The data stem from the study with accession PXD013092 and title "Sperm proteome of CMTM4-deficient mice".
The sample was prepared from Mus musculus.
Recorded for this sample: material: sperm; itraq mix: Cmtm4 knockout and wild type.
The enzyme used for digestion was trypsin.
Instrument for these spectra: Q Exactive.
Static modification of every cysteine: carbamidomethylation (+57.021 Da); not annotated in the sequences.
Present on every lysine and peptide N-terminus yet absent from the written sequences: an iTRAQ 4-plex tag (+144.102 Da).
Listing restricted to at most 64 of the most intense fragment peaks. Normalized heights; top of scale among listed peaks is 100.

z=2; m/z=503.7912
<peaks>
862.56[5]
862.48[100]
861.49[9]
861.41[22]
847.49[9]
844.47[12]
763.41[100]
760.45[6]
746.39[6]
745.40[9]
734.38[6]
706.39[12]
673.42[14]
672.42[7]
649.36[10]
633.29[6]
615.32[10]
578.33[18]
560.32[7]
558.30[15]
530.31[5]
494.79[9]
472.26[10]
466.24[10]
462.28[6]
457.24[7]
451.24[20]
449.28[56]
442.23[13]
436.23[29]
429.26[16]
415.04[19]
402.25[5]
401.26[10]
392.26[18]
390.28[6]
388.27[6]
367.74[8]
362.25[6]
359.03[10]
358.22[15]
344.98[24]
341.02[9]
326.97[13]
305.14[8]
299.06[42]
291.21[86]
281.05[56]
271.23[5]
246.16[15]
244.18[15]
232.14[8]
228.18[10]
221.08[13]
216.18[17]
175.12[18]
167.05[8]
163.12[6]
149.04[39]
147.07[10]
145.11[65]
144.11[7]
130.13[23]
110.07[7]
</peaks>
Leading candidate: VGGAEGTK 0.99
Formula: C37[13C]6H75N11[15N]2O14 | Explained intensity: 43% | Backbone bonds with an ion: 7 of 7 | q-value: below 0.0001 | Neutral mass: 1005.568 Da
Explained peaks:
| m/z | ion |
|---|---|
| 145.11 | intact tag |
| 216.18 | a1 |
| 244.18 | b1 |
| 291.21 | y1 |
| 358.22 | b3 |
| 392.26 | y2 |
| 401.26 | a4 |
| 429.26 | b4 |
| 449.28 | y3 |
| 494.79 | precursor-H2O^2 |
| 530.31 | a5 |
| 558.30 | b5 |
| 560.32 | y4-H2O |
| 578.33 | y4 |
| 615.32 | b6 |
| 649.36 | y5 |
| 706.39 | y6 |
| 745.40 | y7-H2O |
| 746.39 | y7-NH3 |
| 763.41 | y7 |